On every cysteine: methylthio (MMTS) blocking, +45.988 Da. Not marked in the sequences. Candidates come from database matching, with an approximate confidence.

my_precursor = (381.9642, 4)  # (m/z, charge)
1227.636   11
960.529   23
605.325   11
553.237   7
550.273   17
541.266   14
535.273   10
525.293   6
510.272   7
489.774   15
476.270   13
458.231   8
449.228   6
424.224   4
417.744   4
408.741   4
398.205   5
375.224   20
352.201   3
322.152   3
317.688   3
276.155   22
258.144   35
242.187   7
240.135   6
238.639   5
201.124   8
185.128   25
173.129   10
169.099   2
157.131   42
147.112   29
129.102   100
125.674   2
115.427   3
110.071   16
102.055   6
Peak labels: E immonium at 102.055, H immonium at 110.071, y1-H2O at 129.102, y1 at 147.112, a2 at 157.131, internal TV-CO at 173.129, b2 at 185.128, internal TV at 201.124, y4++ at 238.639, internal LK at 242.187, y2-H2O at 258.144, y2 at 276.155, internal PSH at 322.152, y3 at 375.224, b8-H2O++ at 408.741, b8++ at 417.744, y9-H2O++ at 449.228, y9++ at 458.231, y4 at 476.270, b10++ at 489.774, b11++ at 525.293, y11-H2O++ at 541.266, y11++ at 550.273, internal PSHSSG at 553.237, b10-H2O at 960.529, y12 at 1227.636
Call: IALKPSHSSGATVEK 99%
Formula: C66H113N19O22; Calculated mass: 1523.8308 Da; Protein: Vitellogenin (EOD39_13742, A0A662YPA3); Observed mass: 1523.828 Da; Residues whose order the peaks leave open: I1-A2, P5-S6, H7-S8, S9-G10

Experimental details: Sample source (organism): Acipenser baerii. Proteins were proteolysed with trypsin. Mass spectrometer used: Orbitrap Exploris 480.